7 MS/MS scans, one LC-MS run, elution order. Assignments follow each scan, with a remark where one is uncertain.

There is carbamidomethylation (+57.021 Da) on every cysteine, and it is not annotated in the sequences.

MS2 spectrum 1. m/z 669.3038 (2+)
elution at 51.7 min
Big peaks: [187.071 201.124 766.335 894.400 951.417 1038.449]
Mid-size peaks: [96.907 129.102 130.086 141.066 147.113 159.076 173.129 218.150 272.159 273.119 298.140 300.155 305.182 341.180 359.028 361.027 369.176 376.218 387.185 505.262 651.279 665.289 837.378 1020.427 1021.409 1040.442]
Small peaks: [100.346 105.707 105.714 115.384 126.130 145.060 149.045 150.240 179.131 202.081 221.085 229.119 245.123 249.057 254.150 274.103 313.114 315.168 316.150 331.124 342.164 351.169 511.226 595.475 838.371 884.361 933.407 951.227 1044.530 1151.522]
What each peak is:
* 1038.45 = y8
* 187.07 = b2
* 300.16 = b3
* 376.22 = y3
* 129.10 = y1-H2O
* 159.08 = a2
* 147.11 = y1
* 1020.43 = y8-H2O
* 272.16 = a3
* 1021.41 = y8-NH3
* 130.09 = y1-NH3
* 1151.52 = y9
* 511.23 = y8-NH3²⁺
Assignment: ADIEWM[+15.9949]EATQK [very low, 30%]

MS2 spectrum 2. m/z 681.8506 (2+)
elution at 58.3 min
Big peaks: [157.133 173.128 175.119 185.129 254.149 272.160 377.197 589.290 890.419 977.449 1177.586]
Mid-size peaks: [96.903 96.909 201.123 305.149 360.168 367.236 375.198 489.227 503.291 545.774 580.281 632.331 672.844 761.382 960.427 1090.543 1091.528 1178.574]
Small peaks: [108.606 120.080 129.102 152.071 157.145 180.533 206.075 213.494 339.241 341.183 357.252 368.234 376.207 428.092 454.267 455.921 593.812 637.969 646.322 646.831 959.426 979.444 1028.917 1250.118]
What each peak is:
* 157.13 = a2
* 977.45 = y8
* 185.13 = b2
* 175.12 = y1
* 589.29 = y10²⁺
* 254.15 = b3-H2O
* 272.16 = b3
* 1177.59 = y10
* 890.42 = y7
* 173.13 = int. LS-CO
* 761.38 = y6
* 489.23 = y8²⁺
* 545.77 = y9²⁺
* 201.12 = int. LS
* 632.33 = y5
* 375.20 = y3
* 1090.54 = y9
* 503.29 = y4
* 672.84 = parent-NH3²⁺
* 367.24 = b4-H2O
* 960.43 = y8-NH3
* 580.28 = y10-H2O²⁺
* 454.27 = b5-H2O
* 959.43 = y8-H2O
Assignment: ALSLSEEEKAER with an M+1 precursor [high, 99%]
Mods: none | Order taken from the database: A1-L2, A10-E11

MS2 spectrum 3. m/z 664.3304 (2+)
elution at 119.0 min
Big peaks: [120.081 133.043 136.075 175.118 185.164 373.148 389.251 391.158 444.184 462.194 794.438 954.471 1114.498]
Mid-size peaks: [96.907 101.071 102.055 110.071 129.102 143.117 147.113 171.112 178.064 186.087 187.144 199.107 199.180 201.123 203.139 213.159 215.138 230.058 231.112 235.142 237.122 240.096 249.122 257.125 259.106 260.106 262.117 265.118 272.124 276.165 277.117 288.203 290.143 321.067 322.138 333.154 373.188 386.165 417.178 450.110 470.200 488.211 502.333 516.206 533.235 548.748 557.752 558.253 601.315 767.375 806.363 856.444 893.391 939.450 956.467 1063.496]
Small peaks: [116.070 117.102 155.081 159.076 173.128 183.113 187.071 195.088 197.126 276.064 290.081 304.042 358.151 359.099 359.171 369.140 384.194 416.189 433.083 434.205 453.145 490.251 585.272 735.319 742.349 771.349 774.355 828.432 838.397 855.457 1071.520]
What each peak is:
* 185.16 = a2
* 1114.50 = y8
* 175.12 = y1
* 133.04 = imm. C(cam)
* 136.08 = imm. Y
* 954.47 = y7
* 389.25 = y3
* 794.44 = y6
* 502.33 = y4
* 213.16 = b2
* 558.25 = y8²⁺ isotope
* 450.11 = int. CCE
* 557.75 = y8²⁺
* 288.20 = y2
* 548.75 = y8-H2O²⁺
* 373.19 = b3
* 102.06 = imm. E
* 453.15 = int. CEY
Assignment: LVCCEYITLR with an M+1 precursor [high, 99%]
Mods: only the fixed ones | Order taken from the database: L1-V2, E5-Y6

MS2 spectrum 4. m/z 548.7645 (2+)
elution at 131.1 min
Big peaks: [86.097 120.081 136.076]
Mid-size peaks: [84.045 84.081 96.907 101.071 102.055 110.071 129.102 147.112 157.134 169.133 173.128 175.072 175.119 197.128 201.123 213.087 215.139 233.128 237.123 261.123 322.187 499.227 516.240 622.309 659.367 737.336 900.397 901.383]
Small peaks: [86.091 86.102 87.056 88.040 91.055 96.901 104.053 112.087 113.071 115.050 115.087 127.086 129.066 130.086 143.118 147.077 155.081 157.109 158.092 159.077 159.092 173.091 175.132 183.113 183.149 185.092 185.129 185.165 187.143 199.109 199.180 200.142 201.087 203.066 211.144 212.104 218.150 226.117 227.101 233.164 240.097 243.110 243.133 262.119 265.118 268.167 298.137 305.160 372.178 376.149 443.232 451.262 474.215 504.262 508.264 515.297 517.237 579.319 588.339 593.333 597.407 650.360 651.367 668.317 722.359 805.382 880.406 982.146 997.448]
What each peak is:
* 136.08 = imm. Y
* 120.08 = imm. F
* 175.12 = y1
* 737.34 = y5
* 900.40 = y6
* 499.23 = y7²⁺
* 169.13 = a2
* 622.31 = y4
* 197.13 = b2
* 322.19 = y2
* 376.15 = int. PYD
* 997.45 = y7
* 159.09 = imm. W
* 87.06 = imm. N
* 88.04 = imm. D
* 508.26 = y3
* 158.09 = y1-NH3
* 112.09 = imm. R-NH3
* 157.11 = y1-H2O
* 305.16 = y2-NH3
Assignment: VPYDNWFR [high, 99%]
Mods: none | Order taken from the database: none

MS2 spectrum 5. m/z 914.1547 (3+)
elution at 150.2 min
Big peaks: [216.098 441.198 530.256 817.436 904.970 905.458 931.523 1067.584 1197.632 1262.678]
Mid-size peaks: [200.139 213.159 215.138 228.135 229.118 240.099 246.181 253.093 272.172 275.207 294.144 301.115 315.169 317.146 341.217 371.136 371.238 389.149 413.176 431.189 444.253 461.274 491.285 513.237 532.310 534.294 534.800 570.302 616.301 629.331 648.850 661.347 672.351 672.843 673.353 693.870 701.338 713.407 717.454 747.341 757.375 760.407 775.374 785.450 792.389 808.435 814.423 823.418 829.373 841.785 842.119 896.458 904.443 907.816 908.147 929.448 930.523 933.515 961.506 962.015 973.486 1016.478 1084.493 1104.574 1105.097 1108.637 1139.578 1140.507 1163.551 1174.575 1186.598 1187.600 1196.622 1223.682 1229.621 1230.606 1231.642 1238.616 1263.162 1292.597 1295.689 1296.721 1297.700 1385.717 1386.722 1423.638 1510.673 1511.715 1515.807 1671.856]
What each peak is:
* 216.10 = b2
* 817.44 = y8
* 1067.58 = y10
* 1197.63 = y11 isotope
* 931.52 = y9 isotope
* 530.26 = b5
* 930.52 = y9
* 246.18 = y2
* 1295.69 = y12
* 444.25 = y4-NH3
* 532.31 = y5
* 317.15 = b3
* 413.18 = b4-H2O
* 661.35 = y6
* 431.19 = b4
* 1196.62 = y11
* 513.24 = b5-NH3
* 534.80 = y10²⁺ isotope
* 1230.61 = b11
* 534.29 = y10²⁺
* 672.35 = b12²⁺
* 315.17 = int. TNV
* 973.49 = b9
* 461.27 = y4
* 760.41 = y7
Assignment: SQTNVSEKVQEIVVEHLGVEASQVK with an M+3 precursor [low, 50%]; alternatively SQTNVSEKVQ[+0.9840]EIVVEHLGVEASQVK with an M+2 precursor [low, 45%]

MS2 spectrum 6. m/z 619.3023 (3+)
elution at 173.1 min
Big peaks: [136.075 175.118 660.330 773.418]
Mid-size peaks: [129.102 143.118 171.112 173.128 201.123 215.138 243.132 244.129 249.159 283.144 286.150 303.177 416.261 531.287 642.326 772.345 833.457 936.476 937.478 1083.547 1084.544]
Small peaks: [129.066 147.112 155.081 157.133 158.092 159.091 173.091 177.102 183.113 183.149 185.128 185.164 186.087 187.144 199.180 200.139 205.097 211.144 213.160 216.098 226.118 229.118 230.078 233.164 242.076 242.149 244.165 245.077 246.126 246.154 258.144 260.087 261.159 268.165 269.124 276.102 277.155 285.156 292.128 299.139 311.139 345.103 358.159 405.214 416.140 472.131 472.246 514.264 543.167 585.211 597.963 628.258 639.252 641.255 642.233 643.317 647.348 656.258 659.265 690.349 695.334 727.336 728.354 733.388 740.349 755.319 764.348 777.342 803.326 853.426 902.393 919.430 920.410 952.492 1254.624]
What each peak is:
* 136.08 = imm. Y
* 660.33 = y5
* 773.42 = y6
* 175.12 = y1
* 416.26 = y3
* 531.29 = y4
* 937.48 = y7 isotope
* 936.48 = y7
* 249.16 = int. YL-CO
* 1084.54 = y8 isotope
* 283.14 = int. FY-CO
* 303.18 = y2
* 143.12 = a2
* 201.12 = int. DL-CO
* 171.11 = b2
* 286.15 = y2-NH3
* 215.14 = int. LE-CO
* 1083.55 = y8
* 243.13 = int. LE
* 772.35 = b8
* 755.32 = b8-NH3
* 358.16 = int. LED
* 902.39 = b9-NH3
* 311.14 = int. FY
* 642.23 = b7-NH3
* 242.15 = int. LQ
* 277.16 = int. YL
* 514.26 = y4-NH3
* 285.16 = b3
* 258.14 = int. SGL
* 261.16 = int. LF
* 659.27 = b7
* 416.14 = int. ANDD
* 158.09 = y1-NH3
* 245.08 = int. ED
* 233.16 = int. LF-CO
* 229.12 = int. DL
* 242.08 = int. DSG-H2O
* 186.09 = int. AN
* 585.21 = b6-NH3
* 728.35 = y12²⁺
* 641.26 = b7-H2O
* 260.09 = int. DSG
* 230.08 = int. ND
* 345.10 = int. NDD
* 405.21 = int. SGLF
Assignment: VANDDSGLFYLEDLQR with an M+1 precursor [high, 99%]
Mods: none | Order taken from the database: V1-A2, D5-G7

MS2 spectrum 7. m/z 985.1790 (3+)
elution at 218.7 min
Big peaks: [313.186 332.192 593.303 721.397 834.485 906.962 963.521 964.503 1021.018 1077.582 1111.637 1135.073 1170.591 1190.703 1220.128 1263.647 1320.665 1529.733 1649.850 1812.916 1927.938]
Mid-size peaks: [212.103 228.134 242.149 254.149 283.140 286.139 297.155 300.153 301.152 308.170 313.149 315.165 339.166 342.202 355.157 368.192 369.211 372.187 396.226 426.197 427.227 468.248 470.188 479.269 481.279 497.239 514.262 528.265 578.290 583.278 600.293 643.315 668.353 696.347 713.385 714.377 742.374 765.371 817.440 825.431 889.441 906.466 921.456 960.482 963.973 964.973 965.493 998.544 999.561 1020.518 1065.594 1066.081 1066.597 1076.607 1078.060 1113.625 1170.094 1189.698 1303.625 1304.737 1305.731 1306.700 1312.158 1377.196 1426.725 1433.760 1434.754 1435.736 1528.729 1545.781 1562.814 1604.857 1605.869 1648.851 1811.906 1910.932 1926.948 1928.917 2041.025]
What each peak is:
* 1170.59 = y20²⁺
* 721.40 = y6
* 1263.65 = y22²⁺
* 593.30 = y5
* 1649.85 = y14
* 1021.02 = y17²⁺
* 963.52 = y8
* 1320.67 = y23²⁺
* 313.19 = b3
* 834.49 = y7
* 906.96 = y15²⁺
* 1812.92 = y15
* 1135.07 = y19²⁺
* 1927.94 = y16
* 332.19 = y3
* 1190.70 = y10 isotope
* 1220.13 = y21²⁺
* 1305.73 = y11 isotope
* 228.13 = int. IN
* 479.27 = y4
* 1189.70 = y10
* 1076.61 = y9
* 315.17 = y3-NH3
* 1377.20 = y24²⁺
* 1434.75 = y12 isotope
* 297.16 = y5²⁺
* 1433.76 = y12
* 301.15 = int. NSV
* 1304.74 = y11
* 1562.81 = y13
* 825.43 = y14²⁺
* 242.15 = int. QI
* 283.14 = int. NSV-H2O
* 372.19 = int. NSVA
* 1312.16 = y23-NH3²⁺
* 2041.03 = y17
* 514.26 = b5
* 342.20 = int. DLL
* 497.24 = b5-NH3
* 286.14 = int. VAD
* 1545.78 = y13-NH3
* 427.23 = b4
* 1910.93 = y16-NH3
Assignment: AQINSVADLLDYSQ[+0.9840]EDLLEIKNFGQK with an M+1 precursor [medium, 80%]; alternatively AQINSVADLLDYSQEDLLEIKNFGQK with an M+2 precursor [very low, 10%]

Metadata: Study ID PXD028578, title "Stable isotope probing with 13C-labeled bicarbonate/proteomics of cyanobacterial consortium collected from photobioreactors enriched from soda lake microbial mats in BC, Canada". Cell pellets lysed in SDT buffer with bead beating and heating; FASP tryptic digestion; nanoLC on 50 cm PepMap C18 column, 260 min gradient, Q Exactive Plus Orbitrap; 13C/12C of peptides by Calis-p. Sample conditions: organism: cyanobacterial consortium (Candidatus Phormidium alkaliphilum with heterotrophic bacteria); material: cell pellet; treatment: 13C-bicarbonate (2% 13C); setting: stirred photobioreactor, 16:8 h light:dark. Digestion enzyme: trypsin. Fragmentation type: HCD.